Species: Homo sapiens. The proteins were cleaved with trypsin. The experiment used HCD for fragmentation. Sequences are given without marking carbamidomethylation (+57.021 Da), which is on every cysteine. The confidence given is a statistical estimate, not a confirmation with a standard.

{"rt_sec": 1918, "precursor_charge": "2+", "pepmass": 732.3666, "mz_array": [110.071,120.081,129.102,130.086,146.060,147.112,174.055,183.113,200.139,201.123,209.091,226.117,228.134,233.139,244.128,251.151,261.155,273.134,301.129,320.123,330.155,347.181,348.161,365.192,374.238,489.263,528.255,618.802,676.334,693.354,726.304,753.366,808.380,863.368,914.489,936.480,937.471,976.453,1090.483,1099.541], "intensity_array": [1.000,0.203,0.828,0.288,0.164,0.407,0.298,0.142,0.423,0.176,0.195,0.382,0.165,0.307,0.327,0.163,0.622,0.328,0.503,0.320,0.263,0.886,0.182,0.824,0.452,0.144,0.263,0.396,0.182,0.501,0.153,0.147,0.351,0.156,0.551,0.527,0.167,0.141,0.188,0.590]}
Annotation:
H immonium 110.071
y6(2+) 347.181
y1-H2O 129.102
b3 365.192
y2 261.155
y9 1099.541
y8 936.480
int HY 301.129
y6 693.354
y3 374.238
a2 200.139
y1 147.112
y10(2+) 618.802
y7 808.380
int HY-CO 273.134
y2-NH3 244.128
int DGF 320.123
y1-NH3 130.086
b4 528.255
F immonium 120.081
b9 1090.483
b3-NH3 348.161
y6-NH3 676.334
b2 228.134
int LH 251.151
b6-H2O 753.366
y4 489.263
Likeliest peptide: NLHYKDGFDLNK
ID confidence: 99%
Also possible: nothing close
Formula: C66H98N18O20; From protein: Interleukin-13 receptor subunit alpha-2 (IL13RA2, Q14627); Observed mass: 1462.719 Da; Order taken from the database: N1-L2, G7-F8